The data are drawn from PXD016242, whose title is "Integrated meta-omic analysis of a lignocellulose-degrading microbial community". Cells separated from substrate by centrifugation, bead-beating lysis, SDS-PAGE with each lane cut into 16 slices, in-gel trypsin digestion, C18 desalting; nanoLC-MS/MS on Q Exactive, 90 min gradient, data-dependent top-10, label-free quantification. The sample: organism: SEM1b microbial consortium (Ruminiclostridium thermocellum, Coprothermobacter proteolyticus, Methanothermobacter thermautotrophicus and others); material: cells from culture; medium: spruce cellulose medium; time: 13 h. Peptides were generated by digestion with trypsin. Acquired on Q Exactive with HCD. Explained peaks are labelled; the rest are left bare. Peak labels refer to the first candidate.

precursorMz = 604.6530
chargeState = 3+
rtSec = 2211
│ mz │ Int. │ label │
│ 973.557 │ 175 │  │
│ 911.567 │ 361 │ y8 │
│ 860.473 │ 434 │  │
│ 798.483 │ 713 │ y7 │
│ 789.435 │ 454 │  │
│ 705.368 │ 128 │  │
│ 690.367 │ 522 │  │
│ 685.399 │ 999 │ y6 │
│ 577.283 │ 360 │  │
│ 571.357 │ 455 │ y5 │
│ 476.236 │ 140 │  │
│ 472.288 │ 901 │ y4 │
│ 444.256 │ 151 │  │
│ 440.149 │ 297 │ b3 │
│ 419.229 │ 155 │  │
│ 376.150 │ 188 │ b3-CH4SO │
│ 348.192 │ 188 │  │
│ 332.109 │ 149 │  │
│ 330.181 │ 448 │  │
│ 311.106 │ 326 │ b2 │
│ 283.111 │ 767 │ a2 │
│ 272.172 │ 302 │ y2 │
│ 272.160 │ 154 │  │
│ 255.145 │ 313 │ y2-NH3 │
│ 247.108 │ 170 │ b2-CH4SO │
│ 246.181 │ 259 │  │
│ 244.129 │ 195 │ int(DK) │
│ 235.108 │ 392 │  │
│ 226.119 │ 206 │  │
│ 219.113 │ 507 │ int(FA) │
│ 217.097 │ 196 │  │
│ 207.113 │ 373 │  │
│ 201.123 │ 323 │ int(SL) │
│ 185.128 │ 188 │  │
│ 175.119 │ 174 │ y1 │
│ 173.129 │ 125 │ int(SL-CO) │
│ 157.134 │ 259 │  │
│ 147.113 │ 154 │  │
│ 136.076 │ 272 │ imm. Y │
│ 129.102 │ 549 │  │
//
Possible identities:
1) M[+15.9949]YEFADKLINVSLPR (99%)
PTMs: oxidation on M1; Chemical formula: C82H130N20O24S; Theoretical neutral mass: 1810.9288 Da; Precursor error: +4.6 ppm; Bonds covered: 9 of 14; Protein match: Large ribosomal subunit protein uL5 (rplE, A3DJI4)